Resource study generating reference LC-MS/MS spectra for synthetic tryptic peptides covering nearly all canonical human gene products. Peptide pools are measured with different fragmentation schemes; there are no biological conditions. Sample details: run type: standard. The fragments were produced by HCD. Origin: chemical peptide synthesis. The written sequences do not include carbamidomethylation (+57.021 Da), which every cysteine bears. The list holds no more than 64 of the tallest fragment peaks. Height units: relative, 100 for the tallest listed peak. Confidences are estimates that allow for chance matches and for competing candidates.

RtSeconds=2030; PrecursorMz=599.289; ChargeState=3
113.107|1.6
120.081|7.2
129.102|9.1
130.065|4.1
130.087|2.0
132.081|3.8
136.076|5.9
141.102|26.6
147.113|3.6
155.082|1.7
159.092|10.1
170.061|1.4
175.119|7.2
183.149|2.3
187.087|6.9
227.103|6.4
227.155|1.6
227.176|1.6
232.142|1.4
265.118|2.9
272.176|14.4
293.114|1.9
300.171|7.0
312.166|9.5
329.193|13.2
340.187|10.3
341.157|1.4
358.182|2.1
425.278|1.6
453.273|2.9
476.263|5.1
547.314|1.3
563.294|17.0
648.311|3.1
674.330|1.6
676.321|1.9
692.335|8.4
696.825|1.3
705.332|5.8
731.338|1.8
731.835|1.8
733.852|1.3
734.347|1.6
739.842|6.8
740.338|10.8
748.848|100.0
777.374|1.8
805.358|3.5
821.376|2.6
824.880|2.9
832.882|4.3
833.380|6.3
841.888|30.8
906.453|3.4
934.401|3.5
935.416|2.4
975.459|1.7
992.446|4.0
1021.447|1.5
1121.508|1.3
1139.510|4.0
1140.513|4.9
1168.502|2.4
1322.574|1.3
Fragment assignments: 120.08 immonium F, 155.08 internal PG, 159.09 immonium W, 175.12 y1, 232.14 y2, 272.18 a2, 300.17 b2, 312.17 y3-NH3, 329.19 y3, 358.18 internal SNR, 476.26 y4, 563.29 y5, 648.31 y11++, 674.33 y6-H2O, 692.34 y6, 696.83 y12-NH3++, 705.33 y12++, 739.84 y13-H2O++, 740.34 y13-NH3++, 748.85 y13++, 821.38 y7, 832.88 y14-H2O++, 833.38 y14-NH3++, 841.89 y14++, 935.42 y8, 992.45 y9, 1121.51 y10-H2O, 1139.51 y10, 1140.51 y10 M+1
Call: LWSNRFGNEESFPGR
Est. probability: 99%
PTMs: none
Formula: C80H114N24O24
Calculated monoisotopic mass: 1794.8438 Da
Explained intensity: 69%
Bonds covered: 14 of 14
Precursor neutral mass: 1794.845 Da
Order taken from the database: none